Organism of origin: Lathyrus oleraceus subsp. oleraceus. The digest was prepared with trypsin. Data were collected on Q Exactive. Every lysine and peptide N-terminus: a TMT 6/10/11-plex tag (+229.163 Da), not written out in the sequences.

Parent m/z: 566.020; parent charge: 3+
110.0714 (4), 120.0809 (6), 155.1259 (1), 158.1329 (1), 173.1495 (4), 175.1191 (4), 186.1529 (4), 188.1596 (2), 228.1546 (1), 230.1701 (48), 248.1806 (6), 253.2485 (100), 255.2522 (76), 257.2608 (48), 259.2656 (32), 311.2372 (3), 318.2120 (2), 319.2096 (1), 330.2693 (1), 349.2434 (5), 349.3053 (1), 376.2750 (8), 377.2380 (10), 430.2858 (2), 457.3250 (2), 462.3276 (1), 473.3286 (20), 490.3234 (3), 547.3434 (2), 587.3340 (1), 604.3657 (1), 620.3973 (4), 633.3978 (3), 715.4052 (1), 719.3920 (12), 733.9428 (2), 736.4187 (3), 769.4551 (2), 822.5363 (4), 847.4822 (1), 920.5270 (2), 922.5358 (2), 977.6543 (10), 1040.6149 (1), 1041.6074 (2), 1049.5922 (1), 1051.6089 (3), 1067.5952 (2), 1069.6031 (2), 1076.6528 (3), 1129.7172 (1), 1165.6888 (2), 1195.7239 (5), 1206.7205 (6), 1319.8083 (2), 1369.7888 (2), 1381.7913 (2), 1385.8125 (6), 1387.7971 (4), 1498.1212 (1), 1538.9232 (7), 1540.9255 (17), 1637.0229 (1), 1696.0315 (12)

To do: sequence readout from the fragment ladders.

The precursor is at m/z 566.020, its charge is 3+, and its neutral mass is 1695.038 Da.

y series read C-terminus first; origin at water plus a proton (19.018):
y1 376.2750: +357.2572 = K(+229.16)
y2 473.3286: +97.0536 = P
y3 620.3973: +147.0687 = F
y4 977.6543: +357.2570 = K(+229.16)
y? 1206.7205: +229.0662 = tentatively D + N, order unknown
y? 1319.8083: +113.0878 = L/I
Remaining mass between the last y ion and MH+: 376.24 = F with the terminal +229.16

b series | from N-terminus | start H+ (1.007):
b1 377.2380: +376.2307 = F with the terminal +229.16
b2 490.3234: +113.0854 = L/I
b3 547.3434: +57.0200 = G
b4 604.3657: +57.0223 = G
b5 719.3920: +115.0263 = D
b6 1076.6528: +357.2608 = K(+229.16)
Last b -> MH+ - H2O (whole peptide): 601.38 = an open gap

Record: peptide FLGGDKFPK, matched; mass 1695.033 Da, calculated. Note that the steps do not separate L from I.

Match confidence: 0.99
Fragment annotation: [(376.2750, "y(1)"), (473.3286, "y(2)"), (620.3973, "y(3)"), (977.6543, "y(4)"), (1206.7205, "y(7)"), (1319.8083, "y(8)"), (377.2380, "b(1)"), (490.3234, "b(2)"), (547.3434, "b(3)"), (604.3657, "b(4)"), (719.3920, "b(5)"), (1076.6528, "b(6)"), (349.2434, "a(1)"), (462.3276, "a(2)"), (1696.0315, "parent"), (120.0809, "immonium F"), (230.1701, "cleaved tag")]